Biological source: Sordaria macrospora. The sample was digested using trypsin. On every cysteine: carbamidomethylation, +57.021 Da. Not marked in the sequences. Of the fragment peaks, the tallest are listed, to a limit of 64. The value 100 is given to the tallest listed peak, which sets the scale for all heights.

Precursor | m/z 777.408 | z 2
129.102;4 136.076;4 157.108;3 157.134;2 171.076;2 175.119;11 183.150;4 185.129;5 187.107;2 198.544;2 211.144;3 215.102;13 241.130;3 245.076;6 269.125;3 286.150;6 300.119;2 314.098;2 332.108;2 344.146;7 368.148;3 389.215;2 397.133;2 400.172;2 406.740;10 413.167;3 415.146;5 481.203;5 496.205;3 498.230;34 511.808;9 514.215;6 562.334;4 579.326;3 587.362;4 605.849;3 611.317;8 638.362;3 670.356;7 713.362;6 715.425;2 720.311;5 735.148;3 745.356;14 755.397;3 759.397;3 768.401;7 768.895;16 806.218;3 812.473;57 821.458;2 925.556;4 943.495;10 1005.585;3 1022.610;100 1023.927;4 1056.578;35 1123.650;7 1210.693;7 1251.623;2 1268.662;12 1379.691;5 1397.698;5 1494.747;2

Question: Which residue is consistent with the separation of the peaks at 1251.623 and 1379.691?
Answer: Delta = 128.068; match: glutamine (Q) (residue mass 128.059).

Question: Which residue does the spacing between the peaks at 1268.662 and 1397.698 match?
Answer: Between the peaks lies a gap of 129.036, matching glutamate (E), for which the residue mass is 129.043.

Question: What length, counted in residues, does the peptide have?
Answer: The peptide has 13 residues.

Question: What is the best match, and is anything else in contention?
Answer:
#1 REPDIPINTSQQR	almost certain

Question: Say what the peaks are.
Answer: y1 (175.119); y8 (943.495); y9 (1056.578); y11 (1268.662); y12 (1397.698); b2 (286.150); b4 (498.230); b5 (611.317); b7 (821.458); b11 (1251.623); b12 (1379.691); y1-H2O (157.108); b2-NH3 (269.125); b4-NH3 (481.203); p-H2O(2+) (768.401); p-NH3(2+) (768.895)